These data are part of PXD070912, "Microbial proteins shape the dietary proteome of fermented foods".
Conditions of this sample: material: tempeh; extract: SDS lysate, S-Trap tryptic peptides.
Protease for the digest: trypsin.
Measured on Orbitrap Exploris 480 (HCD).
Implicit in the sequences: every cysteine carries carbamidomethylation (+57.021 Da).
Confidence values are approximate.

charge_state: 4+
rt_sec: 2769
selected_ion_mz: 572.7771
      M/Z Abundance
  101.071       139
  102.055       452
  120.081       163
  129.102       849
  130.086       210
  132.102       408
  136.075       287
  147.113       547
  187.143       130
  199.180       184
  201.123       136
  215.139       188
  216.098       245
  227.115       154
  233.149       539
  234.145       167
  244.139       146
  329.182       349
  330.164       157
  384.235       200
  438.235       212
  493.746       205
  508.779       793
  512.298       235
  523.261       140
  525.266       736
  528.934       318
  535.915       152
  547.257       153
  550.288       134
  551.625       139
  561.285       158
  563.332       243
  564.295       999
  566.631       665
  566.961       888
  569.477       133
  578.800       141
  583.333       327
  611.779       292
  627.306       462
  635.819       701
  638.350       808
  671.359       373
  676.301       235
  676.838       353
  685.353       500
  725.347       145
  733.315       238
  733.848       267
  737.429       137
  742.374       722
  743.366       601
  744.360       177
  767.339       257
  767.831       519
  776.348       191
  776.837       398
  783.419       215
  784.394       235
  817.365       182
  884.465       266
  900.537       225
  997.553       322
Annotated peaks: y1 at 147.113, y2 at 234.145, y4 at 438.235, y5 at 525.266, y6 at 638.350, b14²⁺ at 776.348, y1-H2O at 129.102, y1-NH3 at 130.086, b2-H2O²⁺ at 120.081, b5-H2O at 561.285, b14-H2O²⁺ at 767.339, b14-NH3²⁺ at 767.831, b15-NH3²⁺ at 817.365, Imm-Q at 101.071, Imm-E at 102.055
What it could be: {"KQGQHQQQEEEGGSVLSGFSK": "probable, 90%"}
Mods: none
Theoretical neutral mass: 2287.0829 Da
Precursor error: -1.6 ppm
Bond coverage: 6 of 20
Measured neutral mass: 2287.079 Da
Order taken from the database: K1-S14, G18-F19